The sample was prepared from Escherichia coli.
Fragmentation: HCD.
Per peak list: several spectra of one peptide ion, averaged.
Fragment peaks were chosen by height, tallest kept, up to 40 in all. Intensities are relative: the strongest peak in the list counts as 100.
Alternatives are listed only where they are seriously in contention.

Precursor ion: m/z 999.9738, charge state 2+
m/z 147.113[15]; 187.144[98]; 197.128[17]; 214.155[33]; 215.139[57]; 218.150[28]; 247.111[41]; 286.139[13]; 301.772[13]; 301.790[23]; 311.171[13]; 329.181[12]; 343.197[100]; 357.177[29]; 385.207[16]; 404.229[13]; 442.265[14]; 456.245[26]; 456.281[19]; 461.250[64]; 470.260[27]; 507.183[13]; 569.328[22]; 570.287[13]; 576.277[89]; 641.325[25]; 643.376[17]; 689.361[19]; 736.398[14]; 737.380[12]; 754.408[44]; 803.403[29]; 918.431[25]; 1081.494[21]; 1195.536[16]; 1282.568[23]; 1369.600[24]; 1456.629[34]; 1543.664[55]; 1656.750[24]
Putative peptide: TLQLSSSSNYDNLN(+0.98)GWAK
Match confidence: very high, 99%
Modifications: deamidation on N14
Molecular formula: C86H131N23O32
Calculated mass: 1997.9330 Da
Share of listed intensity explained: 66%
Bond coverage: 14 of 17
Source protein: Cell division protein DamX (damX, P11557)
Residues: 349-366
Peak assignments: 147.113 y1, 187.144 a2, 197.128 b2-18, 215.139 b2, 218.150 y2, 286.139 int. LN(+0.98)G, 311.171 int. QLS-18, 329.181 int. QLS, 343.197 b3, 404.229 y3, 442.265 int. LQLS, 456.281 b4, 461.250 y4, 507.183 int. NYDN, 576.277 y5, 689.361 y6, 803.403 y7, 1195.536 y10, 1282.568 y11, 1369.600 y12, 1456.629 y13, 1543.664 y14, 1656.750 y15